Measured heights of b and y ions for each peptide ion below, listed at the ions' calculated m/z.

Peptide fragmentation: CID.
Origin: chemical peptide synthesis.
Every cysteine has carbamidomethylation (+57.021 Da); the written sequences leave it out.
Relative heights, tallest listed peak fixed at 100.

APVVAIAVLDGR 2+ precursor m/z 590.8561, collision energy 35
169.097	3	b2
232.140	22	y2
268.166	17	b3
347.167	37	y3
367.234	30	b4
438.271	38	b5
460.251	49	y4
506.811	4	y10++
551.355	56	b6
555.338	20	y11++
559.320	68	y5
622.392	35	b7
630.357	100	y6
721.461	35	b8
743.441	77	y7
814.478	88	y8
834.545	31	b9
913.547	45	y9
949.572	12	b10
1006.593	3	b11
1012.615	14	y10

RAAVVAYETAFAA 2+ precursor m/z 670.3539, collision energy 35
308.160	3	y3
398.251	2	b4
480.245	2	y5
481.259	2	b9++
497.319	4	b5
516.777	10	b10++
568.357	5	b6
590.311	63	b11++
609.288	5	y6
625.830	100	b12++
731.420	7	b7
772.351	2	y7
843.388	3	y8
860.462	5	b8
942.457	1	y9
961.510	2	b9
1032.547	13	b10
1179.616	4	b11

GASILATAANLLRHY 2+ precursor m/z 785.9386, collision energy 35
319.140	30	y2
329.182	8	b4
442.266	4	b5
475.241	42	y3
513.303	5	b6
529.791	5	y9++
565.309	8	y10++
588.325	30	y4
614.351	2	b7
621.851	20	y11++
626.872	12	b13++
678.393	14	y12++
685.388	7	b8
695.402	77	b14++
701.409	20	y5
721.909	13	y13++
756.425	5	b9
757.428	10	y14++
815.452	39	y6
870.468	4	b10
886.489	68	y7
957.526	60	y8
983.552	11	b11
1058.574	80	y9
1096.636	9	b12
1129.611	61	y10
1242.695	24	y11
1252.737	100	b13

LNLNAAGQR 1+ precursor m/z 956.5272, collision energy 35
303.178	2	y2
341.218	30	b3
360.199	19	y3
431.236	38	y4
455.261	26	b4
502.273	34	y5
526.298	70	b5
597.336	68	b6
616.316	43	y6
654.357	34	b7
729.400	100	y7
782.416	62	b8
843.443	83	y8

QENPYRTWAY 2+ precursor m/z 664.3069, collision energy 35
253.118	18	y2
258.108	12	b2
372.151	8	b3
439.198	5	y3
478.735	8	y7++
535.756	5	y8++
538.251	18	b8++
540.245	8	y4
573.770	100	b9++
600.278	12	y9++
632.267	8	b5
696.346	8	y5
788.369	12	b6
859.410	2	y6
889.416	10	b7
956.462	27	y7
1070.505	18	y8
1075.496	18	b8
1146.533	5	b9

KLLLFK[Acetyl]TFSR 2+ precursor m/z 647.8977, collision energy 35
242.186	13	b2
262.151	3	y2
355.270	12	b3
409.219	8	y3
414.224	3	y6++
443.792	1	b7++
468.354	24	b4
470.766	6	y7++
510.267	41	y4
517.326	12	b8++
527.308	6	y8++
560.842	8	b9++
583.850	19	y9++
615.423	46	b5
680.373	44	y5
785.528	14	b6
827.441	100	y6
886.576	8	b7
940.525	88	y7
1033.644	9	b8
1053.609	96	y8
1120.677	12	b9
1166.693	61	y9